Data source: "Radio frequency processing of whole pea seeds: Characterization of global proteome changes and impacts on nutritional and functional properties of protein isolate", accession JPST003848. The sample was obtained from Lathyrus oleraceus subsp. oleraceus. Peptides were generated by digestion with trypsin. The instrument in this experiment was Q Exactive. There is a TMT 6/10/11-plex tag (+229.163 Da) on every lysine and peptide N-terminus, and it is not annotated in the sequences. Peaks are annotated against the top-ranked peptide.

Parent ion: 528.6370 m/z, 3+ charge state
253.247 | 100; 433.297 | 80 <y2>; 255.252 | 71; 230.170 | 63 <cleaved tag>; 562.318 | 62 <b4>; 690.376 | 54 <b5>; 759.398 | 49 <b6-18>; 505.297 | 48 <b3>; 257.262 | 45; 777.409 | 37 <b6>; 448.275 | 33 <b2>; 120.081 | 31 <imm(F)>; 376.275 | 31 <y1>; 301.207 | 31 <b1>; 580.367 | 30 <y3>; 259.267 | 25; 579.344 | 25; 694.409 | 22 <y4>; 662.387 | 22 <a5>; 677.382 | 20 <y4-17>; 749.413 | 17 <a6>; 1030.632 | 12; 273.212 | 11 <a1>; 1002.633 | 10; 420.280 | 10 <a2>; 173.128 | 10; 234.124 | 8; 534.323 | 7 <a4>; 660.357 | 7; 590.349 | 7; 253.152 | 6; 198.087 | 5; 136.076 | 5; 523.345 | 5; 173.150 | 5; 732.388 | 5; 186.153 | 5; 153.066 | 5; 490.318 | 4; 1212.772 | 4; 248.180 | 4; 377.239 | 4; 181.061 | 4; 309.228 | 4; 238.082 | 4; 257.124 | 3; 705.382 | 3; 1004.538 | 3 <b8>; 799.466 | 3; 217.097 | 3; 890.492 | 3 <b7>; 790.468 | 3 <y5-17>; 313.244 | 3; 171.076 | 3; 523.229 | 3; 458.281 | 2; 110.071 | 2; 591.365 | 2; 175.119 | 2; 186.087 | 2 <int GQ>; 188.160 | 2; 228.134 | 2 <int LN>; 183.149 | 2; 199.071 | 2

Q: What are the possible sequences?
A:
1. AFGGQSLNFGK	99%

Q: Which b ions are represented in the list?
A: b1, b2, b3, b4, b5, b6, b7 and b8.

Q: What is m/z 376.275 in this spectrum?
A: m/z 376.275 is identified as y1, representing the last residue (K), charge 1+.